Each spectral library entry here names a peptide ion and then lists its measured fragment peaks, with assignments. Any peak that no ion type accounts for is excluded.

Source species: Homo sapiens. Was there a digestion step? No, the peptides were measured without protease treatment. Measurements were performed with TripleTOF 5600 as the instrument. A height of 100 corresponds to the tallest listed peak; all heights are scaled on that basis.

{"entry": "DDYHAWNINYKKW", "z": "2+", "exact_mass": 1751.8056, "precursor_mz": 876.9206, "peak_mz": [110.071,136.078,333.192,372.169,461.300,503.191,531.184,574.224,602.224,760.303,788.301,902.341,1015.419,1129.456,1151.617,1292.521], "rel_int": [100,45,65,50,12,24,81,21,84,11,21,30,33,15,13,15], "ion": ["immonium H","immonium Y","y2","int. YHA","y3","a4","b4","a5","b5","a6","b6","b7","b8","b9","y8","b10"]}
How sure: firm, 99%

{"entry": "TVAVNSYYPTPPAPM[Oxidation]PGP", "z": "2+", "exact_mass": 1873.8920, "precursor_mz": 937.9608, "peak_mz": [116.071,173.092,173.130,201.121,266.147,270.145,363.198,367.202,450.240,510.239,514.235,682.324,715.382,779.370,913.490,977.477,1741.852], "rel_int": [21,18,11,17,12,100,8,8,14,31,13,9,50,34,9,10,11], "ion": ["y1","y2","a2","b2","int. PPA","y3","int. PPAP","int. TPPA","y5-CH4SO","int. PPAPM[Oxidation]","y5","y7","y8-CH4SO","y8","y10-CH4SO","y10","b17-H2O"]}
How sure: firm, 98%